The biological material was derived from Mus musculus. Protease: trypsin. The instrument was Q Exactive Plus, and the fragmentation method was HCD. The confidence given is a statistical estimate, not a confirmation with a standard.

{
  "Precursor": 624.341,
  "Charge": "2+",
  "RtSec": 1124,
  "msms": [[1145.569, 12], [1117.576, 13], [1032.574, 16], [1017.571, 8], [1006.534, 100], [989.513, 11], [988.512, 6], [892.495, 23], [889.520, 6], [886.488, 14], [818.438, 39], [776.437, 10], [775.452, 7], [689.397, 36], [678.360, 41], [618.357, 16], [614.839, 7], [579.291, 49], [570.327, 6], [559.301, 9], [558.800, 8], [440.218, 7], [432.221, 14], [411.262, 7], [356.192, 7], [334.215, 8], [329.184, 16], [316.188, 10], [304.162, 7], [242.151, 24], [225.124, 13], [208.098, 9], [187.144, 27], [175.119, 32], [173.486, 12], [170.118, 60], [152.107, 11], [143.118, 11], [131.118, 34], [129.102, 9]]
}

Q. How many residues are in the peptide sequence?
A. Residue count: 9.

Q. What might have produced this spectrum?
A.
1. LQNK[hydroxyisobutyryl]VFQER	90%

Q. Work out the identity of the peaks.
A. 175.12 y_1; 225.12 b_2-NH3; 242.15 b_2; 304.16 y_2; 329.18 NK[hydroxyisobutyryl] internal; 356.19 b_3; 432.22 y_3; 558.80 y_8-H2O++; 559.30 y_8-H2O++ isotope; 570.33 b_4; 579.29 y_4; 678.36 y_5; 892.50 y_6; 989.51 y_7-NH3; 1006.53 y_7; 1117.58 y_8-NH3

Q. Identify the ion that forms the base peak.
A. The ion observed at m/z 1006.534 is y_7. It represents the last 7 residues (NKVFQER), charge 1+.

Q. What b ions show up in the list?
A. b2, b3 and b4.

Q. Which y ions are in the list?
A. y1, y2, y3, y4, y5, y6 and y7.